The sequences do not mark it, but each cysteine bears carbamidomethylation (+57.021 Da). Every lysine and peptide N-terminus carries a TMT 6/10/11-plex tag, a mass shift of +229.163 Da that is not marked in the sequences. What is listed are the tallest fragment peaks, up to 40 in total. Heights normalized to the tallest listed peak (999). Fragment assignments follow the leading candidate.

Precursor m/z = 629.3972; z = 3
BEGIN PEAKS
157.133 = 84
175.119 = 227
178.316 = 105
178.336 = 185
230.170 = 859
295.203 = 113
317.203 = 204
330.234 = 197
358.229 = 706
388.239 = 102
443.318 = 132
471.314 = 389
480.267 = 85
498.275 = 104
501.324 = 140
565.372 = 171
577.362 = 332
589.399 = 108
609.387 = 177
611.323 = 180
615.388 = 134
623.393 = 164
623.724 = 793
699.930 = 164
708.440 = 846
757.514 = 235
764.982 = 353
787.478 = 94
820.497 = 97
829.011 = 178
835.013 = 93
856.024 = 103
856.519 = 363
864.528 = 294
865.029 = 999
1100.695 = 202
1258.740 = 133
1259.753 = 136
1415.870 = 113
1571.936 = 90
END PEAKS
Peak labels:
m/z 175.119: y1 +R
m/z 589.399: y3 +GK
m/z 295.203: y3++
m/z 1415.870: y9
m/z 708.440: y9++
m/z 764.982: y10++ +L
m/z 358.229: b1 +Q
m/z 471.314: b2 +L
m/z 699.930: y9-NH3++
m/z 330.234: a1
m/z 443.318: a2
m/z 623.393: p-H2O+++
m/z 623.724: p-NH3+++
m/z 230.170: intact tag
Ranked matches:
1. QLPGVKSEGKR (confidence 90%)
PTMs: only the fixed ones
Chemical formula: C75[13C]12H151N20[15N]3O22
Calculated mass: 1885.1718 Da
Cleavages seen: 4 of 10
From protein: Poly [ADP-ribose] polymerase 1 (PARP1, P09874)
Protein positions: 198-208
Protein's organism: Homo sapiens

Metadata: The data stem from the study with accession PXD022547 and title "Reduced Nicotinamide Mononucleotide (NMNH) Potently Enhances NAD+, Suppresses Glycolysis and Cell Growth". The analysed material came from Homo sapiens. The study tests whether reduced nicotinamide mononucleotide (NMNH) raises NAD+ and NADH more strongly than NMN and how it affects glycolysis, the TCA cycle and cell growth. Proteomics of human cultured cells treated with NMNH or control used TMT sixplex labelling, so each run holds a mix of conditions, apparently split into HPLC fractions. Sample details: material: cultured cells. The protein sample was treated with trypsin for digestion. These are HCD spectra acquired on Orbitrap Fusion Lumos.